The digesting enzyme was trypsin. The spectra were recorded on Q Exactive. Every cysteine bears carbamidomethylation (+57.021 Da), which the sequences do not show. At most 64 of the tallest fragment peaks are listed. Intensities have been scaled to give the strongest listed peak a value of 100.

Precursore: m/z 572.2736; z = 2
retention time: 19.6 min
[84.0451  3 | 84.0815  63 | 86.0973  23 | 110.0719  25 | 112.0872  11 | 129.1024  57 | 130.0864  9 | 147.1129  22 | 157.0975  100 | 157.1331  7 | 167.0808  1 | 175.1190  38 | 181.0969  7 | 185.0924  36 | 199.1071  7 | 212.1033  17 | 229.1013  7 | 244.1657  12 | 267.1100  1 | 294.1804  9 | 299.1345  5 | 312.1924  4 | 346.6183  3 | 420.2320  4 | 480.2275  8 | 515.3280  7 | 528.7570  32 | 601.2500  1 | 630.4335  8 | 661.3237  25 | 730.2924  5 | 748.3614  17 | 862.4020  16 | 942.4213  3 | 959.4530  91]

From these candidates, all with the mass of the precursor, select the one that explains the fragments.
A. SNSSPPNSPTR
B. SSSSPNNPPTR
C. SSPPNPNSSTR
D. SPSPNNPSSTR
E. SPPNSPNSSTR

Selected: E, SPPNSPNSSTR. Match counts for b and y ions: 2 for A, 2 for B, 3 for C, 6 for D and 8 for E.

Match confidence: 0.99
Labelled peaks:
- a2+, 157.10
- y9+, 959.45
- y1+, 175.12
- b2+, 185.09
- y10++, 528.76
- y6+, 661.32
- y7+, 748.36
- PN internal, 212.10
- y8+, 862.40
- imm(R-NH3), 112.09
- y9++, 480.23
- PNS internal, 299.13
- y9-NH3+, 942.42
- b2-H2O+, 167.08